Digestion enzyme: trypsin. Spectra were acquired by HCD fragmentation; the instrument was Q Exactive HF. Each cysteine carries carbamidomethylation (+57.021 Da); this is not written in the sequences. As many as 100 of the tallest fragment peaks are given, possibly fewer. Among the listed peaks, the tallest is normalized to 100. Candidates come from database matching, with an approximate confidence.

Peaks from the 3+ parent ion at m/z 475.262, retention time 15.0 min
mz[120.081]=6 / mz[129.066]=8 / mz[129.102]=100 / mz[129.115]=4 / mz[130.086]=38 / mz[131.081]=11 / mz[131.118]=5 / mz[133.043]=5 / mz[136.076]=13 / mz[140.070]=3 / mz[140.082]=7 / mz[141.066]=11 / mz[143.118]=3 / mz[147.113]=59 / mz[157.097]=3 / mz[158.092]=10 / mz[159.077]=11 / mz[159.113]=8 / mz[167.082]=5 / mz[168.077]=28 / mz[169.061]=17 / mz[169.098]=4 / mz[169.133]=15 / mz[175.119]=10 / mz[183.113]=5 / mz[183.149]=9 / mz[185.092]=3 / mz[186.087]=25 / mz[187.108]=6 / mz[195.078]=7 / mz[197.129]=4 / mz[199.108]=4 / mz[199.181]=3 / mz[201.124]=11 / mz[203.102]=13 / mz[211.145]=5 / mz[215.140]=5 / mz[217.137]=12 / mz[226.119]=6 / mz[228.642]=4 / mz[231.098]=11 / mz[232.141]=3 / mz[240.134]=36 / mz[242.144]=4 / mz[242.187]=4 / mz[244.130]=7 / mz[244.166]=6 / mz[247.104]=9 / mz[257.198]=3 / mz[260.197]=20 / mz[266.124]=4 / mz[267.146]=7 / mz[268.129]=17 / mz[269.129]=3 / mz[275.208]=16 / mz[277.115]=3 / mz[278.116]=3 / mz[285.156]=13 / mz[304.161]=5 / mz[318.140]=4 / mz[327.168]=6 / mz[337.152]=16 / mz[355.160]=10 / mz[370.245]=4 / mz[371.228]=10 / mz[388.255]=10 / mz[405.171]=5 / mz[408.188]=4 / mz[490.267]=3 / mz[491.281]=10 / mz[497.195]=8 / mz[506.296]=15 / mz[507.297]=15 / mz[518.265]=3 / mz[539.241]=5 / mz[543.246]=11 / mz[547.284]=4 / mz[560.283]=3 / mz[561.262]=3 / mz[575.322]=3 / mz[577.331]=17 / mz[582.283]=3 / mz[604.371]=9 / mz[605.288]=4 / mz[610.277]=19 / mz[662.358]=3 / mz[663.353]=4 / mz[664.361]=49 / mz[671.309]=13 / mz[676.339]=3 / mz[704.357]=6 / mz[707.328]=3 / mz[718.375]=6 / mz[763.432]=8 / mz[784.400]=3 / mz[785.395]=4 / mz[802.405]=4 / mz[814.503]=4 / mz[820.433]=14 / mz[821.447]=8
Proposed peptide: ICAHGAPIITDKK
Assignment confidence: 99%
Runners-up: n/a
Mods: only the fixed ones
Monoisotopic mass: 1422.7653 Da
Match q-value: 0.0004
Peaks accounted for:
147.113 → y1
275.208 → y2
491.281 → y4
604.371 → y5
814.503 → y7
539.241 → b5
610.277 → b6
707.328 → b7
129.102 → y1-18
130.086 → y1-17
257.198 → y2-18
187.108 → y3-17^2+
802.405 → b8-18
582.283 → a6
133.043 → immonium C(cam)